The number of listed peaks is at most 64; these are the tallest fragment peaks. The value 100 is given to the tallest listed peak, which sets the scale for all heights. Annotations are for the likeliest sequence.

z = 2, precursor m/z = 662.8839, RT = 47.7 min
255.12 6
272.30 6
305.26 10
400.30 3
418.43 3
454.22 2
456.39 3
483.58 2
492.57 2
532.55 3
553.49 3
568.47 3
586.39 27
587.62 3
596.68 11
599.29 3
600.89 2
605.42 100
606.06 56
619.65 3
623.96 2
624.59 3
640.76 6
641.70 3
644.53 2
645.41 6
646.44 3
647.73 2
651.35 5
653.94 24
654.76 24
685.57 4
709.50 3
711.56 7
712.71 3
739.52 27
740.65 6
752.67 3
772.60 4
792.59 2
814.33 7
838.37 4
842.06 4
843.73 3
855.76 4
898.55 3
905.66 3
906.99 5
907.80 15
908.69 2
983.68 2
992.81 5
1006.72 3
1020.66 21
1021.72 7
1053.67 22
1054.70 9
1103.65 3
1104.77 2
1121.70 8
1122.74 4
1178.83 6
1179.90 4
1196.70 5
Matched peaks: b2-NH3 = 255.12; b2 = 272.30; y3 = 305.26; y4-H2O = 400.30; y4 = 418.43; b5 = 553.49; y6-H2O = 568.47; y6 = 586.39; y12-H2O^2+ = 596.68; y12^2+ = 605.42; parent-H2O^2+ = 653.94; y7 = 685.57; b7 = 739.52; b7 isotope = 740.65; y8 = 772.60; y9 = 843.73; b10 = 1020.66; b10 isotope = 1021.72; y11 = 1053.67; y11 isotope = 1054.70; b11-H2O = 1103.65; b11 = 1121.70; b11 isotope = 1122.74; b12 = 1178.83; b12 isotope = 1179.90
Candidates:
- DRPIASVPAITGK - 99%
Elemental formula: C58H101N17O18
Theoretical neutral mass: 1323.7510 Da
Bonds covered: 10 of 12
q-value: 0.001
Neutral mass: 1323.753 Da

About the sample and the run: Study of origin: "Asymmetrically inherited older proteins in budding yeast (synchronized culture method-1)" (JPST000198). Derived from Saccharomyces cerevisiae. Sample conditions: material: daughter cells; treatment: alpha-factor synchronization; time: one cell cycle after G1 release; fraction: fraction 21. Proteins were proteolysed with trypsin. Instrument used: LTQ Orbitrap. Expect fragment mass errors of up to 0.5 m/z.